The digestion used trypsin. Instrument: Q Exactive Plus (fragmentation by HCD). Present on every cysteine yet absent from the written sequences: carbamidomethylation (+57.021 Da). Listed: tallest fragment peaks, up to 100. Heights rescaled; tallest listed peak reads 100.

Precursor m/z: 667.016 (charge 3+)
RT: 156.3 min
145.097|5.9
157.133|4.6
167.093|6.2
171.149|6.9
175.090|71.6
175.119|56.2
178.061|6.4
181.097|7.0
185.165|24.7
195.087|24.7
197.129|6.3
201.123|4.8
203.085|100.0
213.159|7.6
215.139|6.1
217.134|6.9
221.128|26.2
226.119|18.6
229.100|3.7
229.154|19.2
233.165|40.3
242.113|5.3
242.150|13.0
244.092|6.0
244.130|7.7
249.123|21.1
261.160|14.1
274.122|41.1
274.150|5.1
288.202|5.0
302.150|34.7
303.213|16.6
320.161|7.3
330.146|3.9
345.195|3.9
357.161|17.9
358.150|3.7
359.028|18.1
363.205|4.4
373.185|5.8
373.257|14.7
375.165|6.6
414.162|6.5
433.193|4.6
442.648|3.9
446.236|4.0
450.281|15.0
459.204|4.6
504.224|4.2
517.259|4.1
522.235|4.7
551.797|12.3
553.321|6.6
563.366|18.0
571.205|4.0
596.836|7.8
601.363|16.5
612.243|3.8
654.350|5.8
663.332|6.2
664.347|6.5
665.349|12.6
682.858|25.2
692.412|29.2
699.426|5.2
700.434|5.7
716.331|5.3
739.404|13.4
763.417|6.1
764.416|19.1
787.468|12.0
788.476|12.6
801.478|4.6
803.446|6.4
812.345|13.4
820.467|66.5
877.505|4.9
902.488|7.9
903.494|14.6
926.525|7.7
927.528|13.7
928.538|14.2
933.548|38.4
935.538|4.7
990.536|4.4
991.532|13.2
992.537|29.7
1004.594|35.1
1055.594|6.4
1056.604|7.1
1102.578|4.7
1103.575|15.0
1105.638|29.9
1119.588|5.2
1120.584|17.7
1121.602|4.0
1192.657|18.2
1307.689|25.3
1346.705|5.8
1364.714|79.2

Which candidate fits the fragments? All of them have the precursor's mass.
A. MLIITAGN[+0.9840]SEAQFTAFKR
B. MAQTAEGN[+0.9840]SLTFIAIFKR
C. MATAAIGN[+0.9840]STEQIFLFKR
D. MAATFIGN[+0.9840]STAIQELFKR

Final answer: D, MAATFIGN[+0.9840]STAIQELFKR. Counting the matched b and y ions gives 4 for A, 5 for B, 6 for C and 21 for D.

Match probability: 99%
Matched peaks:
- a2+, 175.09
- y1+, 175.12
- b2+, 203.09
- y3-NH3++, 217.13
- int. TF-CO, 221.13
- int. AAT-H2O, 226.12
- int. FI-CO, 233.17
- int. IQ, 242.15
- int. AAT, 244.13
- int. TF, 249.12
- int. FI, 261.16
- b3+, 274.12
- int. ATF-H2O, 302.15
- y2+, 303.21
- int. ATF, 320.16
- b4-H2O+, 357.16
- b4+, 375.17
- y3+, 450.28
- b5-H2O+, 504.22
- b5+, 522.24
- y9++, 553.32
- y4+, 563.37
- y10++, 596.84
- y11++, 654.35
- y12++, 682.86
- y5+, 692.41
- y13++, 739.40
- y6-NH3+, 803.45
- y6+, 820.47
- y7+, 933.55
- y8+, 1004.59
- y9+, 1105.64
- y10+, 1192.66
- y11+, 1307.69
- y12-H2O+, 1346.71
- y12+, 1364.71